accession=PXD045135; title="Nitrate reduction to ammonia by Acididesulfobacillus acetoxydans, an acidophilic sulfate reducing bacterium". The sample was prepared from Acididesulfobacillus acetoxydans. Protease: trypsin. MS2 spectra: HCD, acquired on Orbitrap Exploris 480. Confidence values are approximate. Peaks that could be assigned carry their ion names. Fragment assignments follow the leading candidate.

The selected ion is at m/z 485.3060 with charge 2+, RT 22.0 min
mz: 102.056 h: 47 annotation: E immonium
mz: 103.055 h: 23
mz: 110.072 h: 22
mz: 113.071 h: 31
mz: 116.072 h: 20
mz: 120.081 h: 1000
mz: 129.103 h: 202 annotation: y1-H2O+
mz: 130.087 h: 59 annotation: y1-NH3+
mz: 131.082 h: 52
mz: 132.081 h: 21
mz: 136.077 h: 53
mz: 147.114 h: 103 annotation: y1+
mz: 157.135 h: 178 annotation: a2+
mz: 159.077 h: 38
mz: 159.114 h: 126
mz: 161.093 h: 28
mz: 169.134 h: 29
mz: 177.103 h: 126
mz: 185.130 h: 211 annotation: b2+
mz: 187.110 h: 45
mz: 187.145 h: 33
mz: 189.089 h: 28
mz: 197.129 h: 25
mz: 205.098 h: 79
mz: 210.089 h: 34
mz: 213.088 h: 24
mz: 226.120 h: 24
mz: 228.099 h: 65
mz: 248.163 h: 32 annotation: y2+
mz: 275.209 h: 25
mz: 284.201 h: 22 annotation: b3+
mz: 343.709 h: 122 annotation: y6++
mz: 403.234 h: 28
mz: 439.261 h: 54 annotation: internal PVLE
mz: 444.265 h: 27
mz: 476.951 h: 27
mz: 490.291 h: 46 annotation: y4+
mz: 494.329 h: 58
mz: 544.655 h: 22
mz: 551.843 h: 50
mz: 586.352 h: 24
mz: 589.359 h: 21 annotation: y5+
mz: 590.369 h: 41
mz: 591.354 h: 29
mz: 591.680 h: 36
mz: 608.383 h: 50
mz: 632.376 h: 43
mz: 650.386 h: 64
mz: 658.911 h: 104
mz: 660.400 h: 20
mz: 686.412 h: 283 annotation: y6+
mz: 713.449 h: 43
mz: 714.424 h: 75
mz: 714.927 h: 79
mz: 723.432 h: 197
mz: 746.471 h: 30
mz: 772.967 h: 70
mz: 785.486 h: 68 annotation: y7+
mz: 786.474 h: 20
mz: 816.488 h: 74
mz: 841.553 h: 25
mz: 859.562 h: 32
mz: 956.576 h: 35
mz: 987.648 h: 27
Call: AIVPVLETK
Assignment confidence: very strong, 99%
Modified residues: none
Monoisotopic mass: 968.5906 Da
Error: +7.0 ppm
Backbone bonds with an ion: 6 of 8
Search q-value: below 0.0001
Organism: Acididesulfobacillus acetoxydans
Precursor neutral mass: 968.597 Da
Residues whose order the peaks leave open: A1-I2, L6-E7
Looks chimeric with: FGTSVETLDKLRPAFKK (4+, m/z 485.03): b2+ 205.098, y2+ 275.209, y5+ 590.369, y6+ 746.471, y7+ 859.562, y8+ 987.648